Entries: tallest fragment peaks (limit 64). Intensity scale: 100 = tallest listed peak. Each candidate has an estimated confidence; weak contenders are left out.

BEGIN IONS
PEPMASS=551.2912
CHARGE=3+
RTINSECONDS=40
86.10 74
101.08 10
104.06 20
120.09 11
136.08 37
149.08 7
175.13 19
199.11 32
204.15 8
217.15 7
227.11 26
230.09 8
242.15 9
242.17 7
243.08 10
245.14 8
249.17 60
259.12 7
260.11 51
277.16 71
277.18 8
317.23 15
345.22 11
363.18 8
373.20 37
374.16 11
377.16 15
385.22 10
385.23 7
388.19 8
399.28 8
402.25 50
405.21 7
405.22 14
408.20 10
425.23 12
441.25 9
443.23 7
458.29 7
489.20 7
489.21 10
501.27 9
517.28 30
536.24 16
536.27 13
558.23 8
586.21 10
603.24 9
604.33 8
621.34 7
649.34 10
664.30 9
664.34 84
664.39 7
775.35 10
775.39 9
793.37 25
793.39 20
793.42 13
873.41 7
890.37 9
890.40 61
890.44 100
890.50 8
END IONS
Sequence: YLMQLIPEFDNIR
How sure: 0.99
Mods: none; Calculated mass: 1650.8440 Da; Precursor mass error: +4.7 ppm; Share of listed intensity explained: 44%; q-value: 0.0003; Species: Helicobacter pylori; Measured neutral mass: 1650.852 Da
Ion assignments: 249.17 a2, 277.16 b2, 373.20 int LMQ, 385.22 y3-NH3, 388.19 y6-H2O(2+), 402.25 y3, 408.20 b3, 489.20 int PEFD, 517.28 y4, 536.24 b4, 603.24 int PEFDN, 621.34 a5, 649.34 b5, 664.34 y5, 775.39 y6-H2O, 793.39 y6, 873.41 y7-NH3, 890.44 y7

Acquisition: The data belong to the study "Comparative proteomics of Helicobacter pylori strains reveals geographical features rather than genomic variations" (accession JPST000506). Sample conditions: organism: Helicobacter pylori. Peptides were generated by digestion with trypsin.